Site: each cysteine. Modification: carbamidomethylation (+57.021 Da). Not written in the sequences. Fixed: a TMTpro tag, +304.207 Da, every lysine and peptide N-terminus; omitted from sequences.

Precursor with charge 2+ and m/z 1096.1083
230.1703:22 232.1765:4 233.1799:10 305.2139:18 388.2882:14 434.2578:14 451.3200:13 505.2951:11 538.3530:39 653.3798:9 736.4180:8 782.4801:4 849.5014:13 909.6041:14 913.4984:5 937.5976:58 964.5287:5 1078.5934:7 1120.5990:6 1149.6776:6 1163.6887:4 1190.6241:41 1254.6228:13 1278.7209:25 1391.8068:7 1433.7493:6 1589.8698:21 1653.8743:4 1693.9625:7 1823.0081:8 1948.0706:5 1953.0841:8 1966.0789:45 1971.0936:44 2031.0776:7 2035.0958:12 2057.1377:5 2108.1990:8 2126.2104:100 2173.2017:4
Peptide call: EAKPDELM[Oxidation]DSK [80%]; alternatively EAKPEDLM[Oxidation]DSK [10%]
More than one sequence is compatible with the scan.
What each peak is, assuming the first: intact tag at 305.21, b1 at 434.26, y1 at 451.32, b2 at 505.30, y2 at 538.35, y3 at 653.38, y4-CH4SO at 736.42, y5-CH4SO at 849.50, a3 at 909.60, y5 at 913.50, b3 at 937.60, b5 at 1149.68, y8-CH4SO at 1190.62, y8 at 1254.62, b6 at 1278.72, b7 at 1391.81, b9-CH4SO at 1589.87, b9 at 1653.87, y10-CH4SO at 1693.96

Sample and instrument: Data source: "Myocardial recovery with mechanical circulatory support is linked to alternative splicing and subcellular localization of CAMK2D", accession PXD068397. Source organism: Homo sapiens. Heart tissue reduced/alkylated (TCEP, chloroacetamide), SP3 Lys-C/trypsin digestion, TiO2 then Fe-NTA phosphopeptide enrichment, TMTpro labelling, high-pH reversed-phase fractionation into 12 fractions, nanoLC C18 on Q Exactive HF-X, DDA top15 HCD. The protease here was trypsin. The mass spectrometer used for acquisition was Q Exactive HF-X. Charge deconvolution was applied to those fragments whose charge was readable.